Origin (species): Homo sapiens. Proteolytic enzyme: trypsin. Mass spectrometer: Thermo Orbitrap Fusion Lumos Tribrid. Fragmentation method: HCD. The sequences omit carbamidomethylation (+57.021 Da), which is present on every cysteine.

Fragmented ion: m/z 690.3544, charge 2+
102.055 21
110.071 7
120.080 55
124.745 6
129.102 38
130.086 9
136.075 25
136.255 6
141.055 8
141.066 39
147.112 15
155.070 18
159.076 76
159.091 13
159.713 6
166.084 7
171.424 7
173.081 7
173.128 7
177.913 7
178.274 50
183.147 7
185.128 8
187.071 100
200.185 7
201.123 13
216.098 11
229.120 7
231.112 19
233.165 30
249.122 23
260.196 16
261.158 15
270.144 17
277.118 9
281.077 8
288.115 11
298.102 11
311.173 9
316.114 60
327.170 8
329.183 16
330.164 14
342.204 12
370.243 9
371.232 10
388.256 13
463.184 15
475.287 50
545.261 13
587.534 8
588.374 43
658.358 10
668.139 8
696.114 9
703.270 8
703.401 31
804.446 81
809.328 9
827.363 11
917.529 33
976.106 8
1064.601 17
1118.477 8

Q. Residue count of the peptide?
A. 12 residues long.

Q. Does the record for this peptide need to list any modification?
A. None to report.

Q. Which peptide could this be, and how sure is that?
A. GEEFLTDLSQLK (confidence 99%)

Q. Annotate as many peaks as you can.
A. 102.055 is Imm-E | 120.080 is Imm-F | 129.102 is y1-H2O | 130.086 is y1-NH3 | 147.112 is y1 | 159.076 is a2 | 173.128 is int(LS-CO) | 187.071 is b2 | 201.123 is int(LS) | 216.098 is int(SQ) | 229.120 is int(DL) | 233.165 is int(FL-CO) | 249.122 is int(EF-CO) | 260.196 is y2 | 261.158 is int(FL) | 277.118 is int(EF) | 288.115 is a3 | 298.102 is b3-H2O | 311.173 is int(LSQ-H2O) | 316.114 is b3 | 329.183 is int(LSQ) | 330.164 is int(LTD) | 370.243 is y3-H2O | 371.232 is y3-NH3 | 388.256 is y3 | 463.184 is b4 | 475.287 is y4 | 588.374 is y5 | 703.401 is y6 | 804.446 is y7 | 917.529 is y8 | 1064.601 is y9

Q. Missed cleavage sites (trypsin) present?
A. No missed cleavages.

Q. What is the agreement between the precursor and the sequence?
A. The error is -2.7 ppm relative to the theoretical m/z of 690.3563.

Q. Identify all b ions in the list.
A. b2, b3 and b4.

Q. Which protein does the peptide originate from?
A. Glycogen phosphorylase, brain form (PYGB, P11216), residues 509 to 520.